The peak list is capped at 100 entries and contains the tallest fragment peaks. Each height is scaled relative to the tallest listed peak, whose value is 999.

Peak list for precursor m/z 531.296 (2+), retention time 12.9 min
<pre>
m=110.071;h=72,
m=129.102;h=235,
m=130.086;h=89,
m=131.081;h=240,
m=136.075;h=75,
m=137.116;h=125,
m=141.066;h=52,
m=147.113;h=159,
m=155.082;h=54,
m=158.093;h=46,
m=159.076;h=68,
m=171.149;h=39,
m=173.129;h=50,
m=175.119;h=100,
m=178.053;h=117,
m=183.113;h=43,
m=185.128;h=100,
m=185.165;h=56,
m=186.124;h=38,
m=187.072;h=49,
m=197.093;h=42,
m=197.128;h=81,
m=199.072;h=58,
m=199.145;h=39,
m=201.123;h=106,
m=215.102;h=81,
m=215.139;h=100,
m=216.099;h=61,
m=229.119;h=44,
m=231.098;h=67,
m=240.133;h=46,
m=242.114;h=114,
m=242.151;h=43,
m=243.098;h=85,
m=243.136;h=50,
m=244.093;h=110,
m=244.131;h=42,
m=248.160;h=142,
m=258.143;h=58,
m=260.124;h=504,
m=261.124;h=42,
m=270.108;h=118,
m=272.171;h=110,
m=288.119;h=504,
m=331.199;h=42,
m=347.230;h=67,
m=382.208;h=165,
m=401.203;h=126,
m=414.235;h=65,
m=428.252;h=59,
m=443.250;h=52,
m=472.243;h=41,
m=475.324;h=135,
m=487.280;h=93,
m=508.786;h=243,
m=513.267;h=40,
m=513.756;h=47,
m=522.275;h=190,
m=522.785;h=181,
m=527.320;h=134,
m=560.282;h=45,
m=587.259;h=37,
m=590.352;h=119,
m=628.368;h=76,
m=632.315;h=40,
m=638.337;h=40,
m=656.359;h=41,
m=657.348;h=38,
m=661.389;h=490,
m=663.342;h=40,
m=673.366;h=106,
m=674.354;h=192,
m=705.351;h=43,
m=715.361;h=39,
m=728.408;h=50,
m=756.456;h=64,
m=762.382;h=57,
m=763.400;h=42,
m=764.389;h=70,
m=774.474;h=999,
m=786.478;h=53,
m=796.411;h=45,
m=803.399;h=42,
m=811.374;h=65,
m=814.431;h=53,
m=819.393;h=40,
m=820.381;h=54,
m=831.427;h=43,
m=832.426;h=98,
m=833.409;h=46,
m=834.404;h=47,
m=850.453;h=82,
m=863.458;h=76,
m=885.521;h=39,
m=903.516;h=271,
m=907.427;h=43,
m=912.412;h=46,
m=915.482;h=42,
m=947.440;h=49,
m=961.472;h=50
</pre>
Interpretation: [+57.0215]-TELADKVTK - 0.80
Ion assignments:
774.47: y7
260.12: a2
288.12: b2
661.39: y6
903.52: y8
131.08: a1
129.10: y1-H2O
522.79: precursor-NH3++
147.11: y1
248.16: y2
475.32: y4
401.20: b3
590.35: y5
270.11: b2-H2O
201.12: VT internal
185.13: LA internal
215.14: EL-CO internal
130.09: y1-NH3
159.08: b1
347.23: y3
414.24: ADKV internal
756.46: y7-H2O
428.25: LADK internal
814.43: b7
443.25: y8-H2O++
173.13: VT-CO internal
243.14: EL internal
187.07: AD internal
183.11: VT-H2O internal
331.20: y6++
915.48: b8
244.13: DK internal
472.24: b4
715.36: b6

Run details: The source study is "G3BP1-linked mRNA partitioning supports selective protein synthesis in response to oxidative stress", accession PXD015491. The sample was prepared from Homo sapiens. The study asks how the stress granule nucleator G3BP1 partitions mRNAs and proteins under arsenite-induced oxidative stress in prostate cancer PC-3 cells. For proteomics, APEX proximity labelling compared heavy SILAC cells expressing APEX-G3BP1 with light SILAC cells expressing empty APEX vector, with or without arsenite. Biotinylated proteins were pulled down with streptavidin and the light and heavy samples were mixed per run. Sample conditions: strain: PC-3; material: cells; extract: streptavidin pull-down of APEX-biotinylated proteins; silac mix: light empty-vector APEX control and heavy APEX-G3BP1. Cleaved with trypsin. Which instrument and fragmentation? Orbitrap Fusion Lumos and HCD.